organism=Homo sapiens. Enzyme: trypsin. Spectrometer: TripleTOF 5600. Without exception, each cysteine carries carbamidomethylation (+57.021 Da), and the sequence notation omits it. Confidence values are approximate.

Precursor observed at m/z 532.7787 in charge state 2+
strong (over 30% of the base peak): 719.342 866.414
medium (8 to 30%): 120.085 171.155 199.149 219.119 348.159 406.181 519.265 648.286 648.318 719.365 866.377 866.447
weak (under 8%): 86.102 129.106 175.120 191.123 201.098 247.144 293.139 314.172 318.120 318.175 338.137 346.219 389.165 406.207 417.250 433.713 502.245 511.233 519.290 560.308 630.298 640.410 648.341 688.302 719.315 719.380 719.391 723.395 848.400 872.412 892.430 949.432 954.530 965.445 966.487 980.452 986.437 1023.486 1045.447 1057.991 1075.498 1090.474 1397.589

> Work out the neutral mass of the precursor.
With 1.00728 as the proton mass, (m/z − 1.00728) × 2 = 1063.543 Da.

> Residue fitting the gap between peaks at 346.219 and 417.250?
The peaks are 71.031 apart, matching alanine (A) with residue mass 71.037.

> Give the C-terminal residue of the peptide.
Arginine, R.

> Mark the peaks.
175.120  y1
406.181  y3
519.265  y4
648.318  y5
719.342  y6
866.414  y7
433.713  y7(2+)
346.219  b3
417.250  b4
318.120  y2-NH3
389.165  y3-NH3
502.245  y4-NH3
630.298  y5-H2O
848.400  y7-H2O
247.144  internal-VF
314.172  internal-AEL
348.159  internal-FAE

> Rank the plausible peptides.
1. VVFAELACR	99%